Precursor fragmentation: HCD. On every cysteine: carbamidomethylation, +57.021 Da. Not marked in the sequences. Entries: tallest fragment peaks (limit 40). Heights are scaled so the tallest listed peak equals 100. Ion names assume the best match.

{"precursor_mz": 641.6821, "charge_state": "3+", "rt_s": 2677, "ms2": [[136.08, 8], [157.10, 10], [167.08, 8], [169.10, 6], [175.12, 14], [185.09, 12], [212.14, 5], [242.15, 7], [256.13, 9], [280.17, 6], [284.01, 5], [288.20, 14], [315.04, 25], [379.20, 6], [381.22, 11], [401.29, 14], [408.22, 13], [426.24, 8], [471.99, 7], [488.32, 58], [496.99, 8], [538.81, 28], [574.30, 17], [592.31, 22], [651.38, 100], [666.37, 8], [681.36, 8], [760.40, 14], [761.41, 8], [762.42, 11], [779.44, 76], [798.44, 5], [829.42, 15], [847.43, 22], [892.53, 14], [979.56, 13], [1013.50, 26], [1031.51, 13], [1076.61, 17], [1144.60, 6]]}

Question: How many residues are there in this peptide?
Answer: The peptide has 19 residues.

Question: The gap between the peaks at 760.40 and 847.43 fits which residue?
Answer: Gap: 87.03 | Match: serine (S) | Residue mass: 87.03

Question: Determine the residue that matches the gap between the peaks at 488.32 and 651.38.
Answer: The spacing comes out at 163.06. That corresponds to tyrosine (Y), residue mass 163.06.

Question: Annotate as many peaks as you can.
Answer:
Imm-Y: 136.08
b2+: 157.10
int PS-H2O: 167.08
int PA: 169.10
y1+: 175.12
int PS: 185.09
int IQ: 242.15
int SPA: 256.13
y2+: 288.20
int PPPS: 379.20
y6-H2O++: 381.22
y3+: 401.29
b5+: 408.22
int PSIQ: 426.24
y4+: 488.32
y9++: 538.81
b7-H2O+: 574.30
b7+: 592.31
y5+: 651.38
y12++: 666.37
b9+: 760.40
y6-NH3+: 762.42
y6+: 779.44
b10-H2O+: 829.42
b10+: 847.43
y7+: 892.53
y8+: 979.56
b12-H2O+: 1013.50
b12+: 1031.51
y9+: 1076.61
b13+: 1144.60

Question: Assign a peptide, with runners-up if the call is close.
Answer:
- VGGPPPSPASPSIQYSILR, probability 99%

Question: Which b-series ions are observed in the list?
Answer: b2, b5, b7, b9, b10, b12 and b13.

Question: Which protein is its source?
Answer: Reticulon-1 (RTN1, Q16799), residues 437 to 455.

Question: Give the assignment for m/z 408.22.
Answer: The ion observed at m/z 408.22 is b5+. It represents the first 5 residues (VGGPP), charge 1+.

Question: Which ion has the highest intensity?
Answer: m/z 651.38, ion y5+, the last 5 residues (YSILR), charge 1+.